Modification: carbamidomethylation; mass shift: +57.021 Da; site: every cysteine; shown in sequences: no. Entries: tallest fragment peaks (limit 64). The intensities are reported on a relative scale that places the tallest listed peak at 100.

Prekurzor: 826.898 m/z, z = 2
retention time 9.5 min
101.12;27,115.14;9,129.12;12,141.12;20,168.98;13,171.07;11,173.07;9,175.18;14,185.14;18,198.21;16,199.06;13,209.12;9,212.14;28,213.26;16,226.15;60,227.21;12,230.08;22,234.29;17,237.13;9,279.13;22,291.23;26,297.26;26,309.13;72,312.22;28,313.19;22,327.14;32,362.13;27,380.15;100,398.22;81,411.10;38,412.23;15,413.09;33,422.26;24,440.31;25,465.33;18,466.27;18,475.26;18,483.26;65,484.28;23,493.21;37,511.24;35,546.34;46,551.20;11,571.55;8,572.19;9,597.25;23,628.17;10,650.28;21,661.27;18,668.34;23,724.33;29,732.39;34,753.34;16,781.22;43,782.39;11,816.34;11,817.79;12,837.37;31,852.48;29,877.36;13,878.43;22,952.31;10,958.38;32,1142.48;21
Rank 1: QTTVAEADIFNNSSR (high, 90%)
Molecular formula: C68H109N21O27
Cleavages seen: 5 of 14
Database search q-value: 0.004
Ions assigned:
101.12;27 (a1),115.14;9 (?),129.12;12 (?),141.12;20 (?),168.98;13 (?),171.07;11 (?),173.07;9 (?),175.18;14 (y1),185.14;18 (?),198.21;16 (?),199.06;13 (?),209.12;9 (?),212.14;28 (b2-H2O),213.26;16 (?),226.15;60 (?),227.21;12 (?),230.08;22 (b2),234.29;17 (?),237.13;9 (?),279.13;22 (?),291.23;26 (?),297.26;26 (?),309.13;72 (?),312.22;28 (?),313.19;22 (?),327.14;32 (?),362.13;27 (?),380.15;100 (?),398.22;81 (?),411.10;38 (?),412.23;15 (?),413.09;33 (b4-NH3),422.26;24 (?),440.31;25 (?),465.33;18 (?),466.27;18 (?),475.26;18 (?),483.26;65 (b5-H2O),484.28;23 (?),493.21;37 (?),511.24;35 (?),546.34;46 (?),551.20;11 (?),571.55;8 (?),572.19;9 (?),597.25;23 (?),628.17;10 (?),650.28;21 (?),661.27;18 (?),668.34;23 (?),724.33;29 (y6),732.39;34 (?),753.34;16 (?),781.22;43 (?),782.39;11 (?),816.34;11 (b8),817.79;12 (p-H2O²⁺),837.37;31 (y7),852.48;29 (?),877.36;13 (?),878.43;22 (?),952.31;10 (y8),958.38;32 (?),1142.48;21 (?)

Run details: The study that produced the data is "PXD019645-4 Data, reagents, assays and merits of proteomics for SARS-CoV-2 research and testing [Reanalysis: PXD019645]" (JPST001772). Proteins were proteolysed with trypsin. The data come from Orbitrap Fusion Lumos. Expect fragment mass errors of up to 0.5 m/z.